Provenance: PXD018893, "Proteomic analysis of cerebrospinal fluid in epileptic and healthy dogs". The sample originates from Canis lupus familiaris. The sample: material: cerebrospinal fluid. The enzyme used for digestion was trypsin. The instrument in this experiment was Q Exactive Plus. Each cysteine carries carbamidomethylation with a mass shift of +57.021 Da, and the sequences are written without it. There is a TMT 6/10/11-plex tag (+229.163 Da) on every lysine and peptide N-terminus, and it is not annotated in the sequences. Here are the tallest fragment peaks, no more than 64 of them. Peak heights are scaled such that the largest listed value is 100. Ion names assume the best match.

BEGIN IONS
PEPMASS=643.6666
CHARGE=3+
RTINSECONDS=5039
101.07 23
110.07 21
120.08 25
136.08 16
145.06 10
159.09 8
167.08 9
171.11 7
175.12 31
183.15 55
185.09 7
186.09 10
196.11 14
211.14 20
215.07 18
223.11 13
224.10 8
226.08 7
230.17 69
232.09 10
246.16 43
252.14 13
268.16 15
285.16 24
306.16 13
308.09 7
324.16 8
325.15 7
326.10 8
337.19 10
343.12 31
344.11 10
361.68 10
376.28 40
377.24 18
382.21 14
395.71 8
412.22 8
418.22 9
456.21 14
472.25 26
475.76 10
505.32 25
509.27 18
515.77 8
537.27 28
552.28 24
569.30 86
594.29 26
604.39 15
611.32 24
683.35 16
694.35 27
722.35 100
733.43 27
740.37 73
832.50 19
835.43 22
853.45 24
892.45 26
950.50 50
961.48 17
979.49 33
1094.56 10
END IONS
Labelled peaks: {"imm Q": 101.07, "imm F": 120.08, "internal-GS": 145.06, "internal-SP-H2O": 167.08, "internal-LG": 171.11, "y1": 175.12, "internal-PL-CO": 183.15, "internal-SP": 185.09, "internal-GQ": 186.09, "internal-PL": 211.14, "cleaved tag": 230.17, "y2": 246.16, "internal-PLG": 268.16, "y5^2+": 285.16, "internal-PPE": 324.16, "y7-H2O^2+": 361.68, "b1": 377.24, "internal-PLGN": 382.21, "y8-H2O^2+": 418.22, "y4": 472.25, "y9^2+": 475.76, "a2": 509.27, "b2": 537.27, "y5-NH3": 552.28, "y5": 569.30, "b3": 594.29, "y6": 683.35, "a4": 694.35, "b4": 722.35, "y7": 740.37, "b5": 835.43, "y8": 853.45, "b6": 892.45, "y9": 950.50, "b7-H2O": 961.48, "b7": 979.49, "y11": 1094.56}
Leading candidate: FCGQLGSPLGNPPEAR
Estimated confidence: confident, 99%
Chemical formula: C81[13C]4H134N23[15N]O25S | Calculated mass: 1927.9777 Da | Error: +0.1 ppm | Backbone bonds with an ion: 14 of 15 | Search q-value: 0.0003 | Neutral mass: 1927.978 Da